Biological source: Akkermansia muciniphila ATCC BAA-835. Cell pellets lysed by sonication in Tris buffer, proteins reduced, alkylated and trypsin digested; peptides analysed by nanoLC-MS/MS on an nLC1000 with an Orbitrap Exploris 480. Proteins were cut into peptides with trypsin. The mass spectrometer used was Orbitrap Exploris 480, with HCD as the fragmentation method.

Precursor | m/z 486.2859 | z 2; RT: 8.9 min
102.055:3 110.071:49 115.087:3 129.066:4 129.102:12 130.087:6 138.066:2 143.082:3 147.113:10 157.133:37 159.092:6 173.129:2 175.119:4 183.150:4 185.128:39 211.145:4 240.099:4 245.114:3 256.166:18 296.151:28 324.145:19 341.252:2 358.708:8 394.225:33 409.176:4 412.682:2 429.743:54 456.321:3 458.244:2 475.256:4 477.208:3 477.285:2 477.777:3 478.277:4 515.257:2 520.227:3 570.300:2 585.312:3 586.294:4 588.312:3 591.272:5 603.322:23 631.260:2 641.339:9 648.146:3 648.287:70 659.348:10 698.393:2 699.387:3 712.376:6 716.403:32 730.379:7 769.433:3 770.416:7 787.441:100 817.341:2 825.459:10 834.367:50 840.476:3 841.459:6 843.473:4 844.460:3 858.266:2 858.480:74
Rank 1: IAALQRGDK - very high, 99%
Mods: none; Elemental formula: C41H74N14O13; Explained intensity: 60%; Cleavages seen: 5 of 8; Source protein: Sec translocon accessory complex subunit YajC (Amuc_0275, B2UMR1); Measured neutral mass: 970.557 Da; Stretches of unproven order: Q5-D8
Peak assignments:
115.087 → AA-28 internal
129.102 → y1-18
130.087 → y1-17
143.082 → AA internal
147.113 → y1
157.133 → a2
185.128 → b2
245.114 → y2-17
256.166 → b3
358.708 → y6^2
394.225 → y7^2
429.743 → y8^2
477.285 → parent-18^2
477.777 → parent-17^2
585.312 → y5-18
586.294 → y5-17
603.322 → y5
698.393 → y6-18
716.403 → y6
769.433 → y7-18
770.416 → y7-17
787.441 → y7
825.459 → b8
840.476 → y8-18
841.459 → y8-17
858.480 → y8